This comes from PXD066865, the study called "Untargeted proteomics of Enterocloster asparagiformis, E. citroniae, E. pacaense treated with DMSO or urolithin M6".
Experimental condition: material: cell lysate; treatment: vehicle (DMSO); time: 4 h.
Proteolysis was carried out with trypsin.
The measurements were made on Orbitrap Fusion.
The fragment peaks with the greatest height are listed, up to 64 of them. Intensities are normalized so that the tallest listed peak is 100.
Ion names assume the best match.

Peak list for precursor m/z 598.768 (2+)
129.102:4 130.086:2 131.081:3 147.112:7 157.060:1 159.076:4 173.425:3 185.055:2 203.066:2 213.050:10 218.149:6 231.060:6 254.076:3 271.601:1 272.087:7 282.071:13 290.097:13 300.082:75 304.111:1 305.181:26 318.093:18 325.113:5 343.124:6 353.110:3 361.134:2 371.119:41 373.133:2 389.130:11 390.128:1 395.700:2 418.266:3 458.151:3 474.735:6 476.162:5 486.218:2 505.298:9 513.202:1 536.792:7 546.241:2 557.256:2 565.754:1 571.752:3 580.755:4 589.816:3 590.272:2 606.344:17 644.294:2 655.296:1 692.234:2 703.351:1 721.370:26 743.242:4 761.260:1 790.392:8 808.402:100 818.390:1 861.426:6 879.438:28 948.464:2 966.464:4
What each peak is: {"147.112": "y1", "218.149": "y2", "305.181": "y3", "418.266": "y4", "505.298": "y5", "606.344": "y6", "721.370": "y7", "808.402": "y8", "879.438": "y9", "966.464": "y10", "231.060": "b2", "318.093": "b3", "389.130": "b4", "476.162": "b5", "692.234": "b7", "129.102": "y1-H2O", "130.086": "y1-NH3", "790.392": "y8-H2O", "395.700": "y8-H2O++", "861.426": "y9-H2O", "948.464": "y10-H2O", "474.735": "y10-H2O++", "213.050": "b2-H2O", "300.082": "b3-H2O", "371.119": "b4-H2O", "458.151": "b5-H2O", "761.260": "b8-H2O", "203.066": "a2", "290.097": "a3", "361.134": "a4", "131.081": "int. SA-CO", "159.076": "int. SA", "304.111": "int. SDT"}
Matches:
1) [Formyl]-SDSASDTSISAK [0.85]
Molecular formula: C46H77N13O24; Calculated mass: 1195.5204 Da; Explained intensity: 84%; Cleavages seen: 10 of 11; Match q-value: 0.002; From protein: Cell wall-binding repeat protein (CLOSTASPAR_06705, C0DBP8)